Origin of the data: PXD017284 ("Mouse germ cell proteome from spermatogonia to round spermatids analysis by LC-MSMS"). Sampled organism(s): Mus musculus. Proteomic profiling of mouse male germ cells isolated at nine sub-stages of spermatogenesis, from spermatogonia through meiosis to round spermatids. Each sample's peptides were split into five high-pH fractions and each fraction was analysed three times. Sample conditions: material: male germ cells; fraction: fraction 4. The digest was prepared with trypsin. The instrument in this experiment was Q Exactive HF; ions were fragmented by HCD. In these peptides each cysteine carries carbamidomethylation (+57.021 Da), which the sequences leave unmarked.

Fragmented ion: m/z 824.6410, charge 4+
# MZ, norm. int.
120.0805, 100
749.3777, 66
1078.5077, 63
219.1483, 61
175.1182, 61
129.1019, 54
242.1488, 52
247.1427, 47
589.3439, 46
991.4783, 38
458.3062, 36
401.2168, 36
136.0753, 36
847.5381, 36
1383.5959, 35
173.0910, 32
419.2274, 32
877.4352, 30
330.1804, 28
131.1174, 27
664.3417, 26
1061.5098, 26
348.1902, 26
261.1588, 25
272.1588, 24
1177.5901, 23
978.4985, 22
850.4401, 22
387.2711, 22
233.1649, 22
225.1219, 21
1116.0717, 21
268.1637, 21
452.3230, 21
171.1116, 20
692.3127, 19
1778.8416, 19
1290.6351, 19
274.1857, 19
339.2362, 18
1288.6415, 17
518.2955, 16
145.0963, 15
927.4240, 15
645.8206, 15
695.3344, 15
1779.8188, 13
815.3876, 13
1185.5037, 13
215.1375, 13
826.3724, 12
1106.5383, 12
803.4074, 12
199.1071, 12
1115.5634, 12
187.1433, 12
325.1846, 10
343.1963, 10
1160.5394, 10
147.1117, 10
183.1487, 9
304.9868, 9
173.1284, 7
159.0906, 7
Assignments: 120.0805 imm F | 136.0753 imm Y | 145.0963 internal TA-CO | 171.1116 internal AV | 173.0910 internal TA | 175.1182 y1 | 219.1483 a2 | 242.1488 internal AVA | 247.1427 b2 | 272.1588 internal VTA | 274.1857 y2 | 330.1804 b3-H2O | 343.1963 internal TAVA | 348.1902 b3 | 387.2711 y3 | 401.2168 b4-H2O | 419.2274 b4 | 458.3062 y4 | 518.2955 b5 | 749.3777 y6 | 877.4352 y7 | 991.4783 y8 | 1078.5077 y9
Best match: FVTAVATGGPDNQVHFEGYQVSNQCMALVR [fairly confident]
Chemical formula: C143H219N41O45S2
Precursor mass error: -6.1 ppm
Intensity explained: 53%
Cleavages seen: 12 of 29
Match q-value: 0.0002
Taxon: Mus musculus